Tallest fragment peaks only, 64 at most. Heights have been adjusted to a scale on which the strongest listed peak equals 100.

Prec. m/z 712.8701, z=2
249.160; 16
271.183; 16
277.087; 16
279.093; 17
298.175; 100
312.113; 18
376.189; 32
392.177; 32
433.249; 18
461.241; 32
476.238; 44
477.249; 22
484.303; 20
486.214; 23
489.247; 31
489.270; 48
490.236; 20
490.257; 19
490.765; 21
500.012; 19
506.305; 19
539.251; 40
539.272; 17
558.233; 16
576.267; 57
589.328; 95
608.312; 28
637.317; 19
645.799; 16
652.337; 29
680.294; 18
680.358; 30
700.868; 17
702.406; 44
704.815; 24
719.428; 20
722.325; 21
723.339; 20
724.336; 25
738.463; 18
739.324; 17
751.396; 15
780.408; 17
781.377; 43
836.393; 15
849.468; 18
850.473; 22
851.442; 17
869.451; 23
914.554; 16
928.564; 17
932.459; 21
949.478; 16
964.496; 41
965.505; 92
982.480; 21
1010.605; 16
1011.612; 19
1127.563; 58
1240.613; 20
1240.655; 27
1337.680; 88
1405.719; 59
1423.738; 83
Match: SPIYDFLIEAEK (secure, 99%)
Calculated mass: 1423.7235 Da
Share of listed intensity explained: 39%
From protein: Staphylococcal nuclease domain-containing protein 1 (snd1, Q9Y7U7)
Protein's organism: Schizosaccharomyces pombe
Measured neutral mass: 1423.726 Da
Identified fragments:
  298.175 b3+
  376.189 int(DFL)
  461.241 b4+
  476.238 y4+
  489.270 int(DFLI)
  539.251 int(IYDF)
  576.267 b5+
  589.328 y5+
  702.406 y6+
  723.339 b6+
  849.468 y7+
  964.496 y8+
  1127.563 y9+
  1240.655 y10+
  1337.680 y11+

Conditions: organism=Schizosaccharomyces pombe 927. Anti-cMyc immunoprecipitation from mitochondria (Mg2+), short SDS-PAGE migration, Coomassie staining, in-gel trypsin digestion; nanoElute C18 Aurora column 100 min gradient, timsTOF Pro PASEF DDA, m/z 100-1700. The proteins had been digested by trypsin. Data acquired on timsTOF Pro.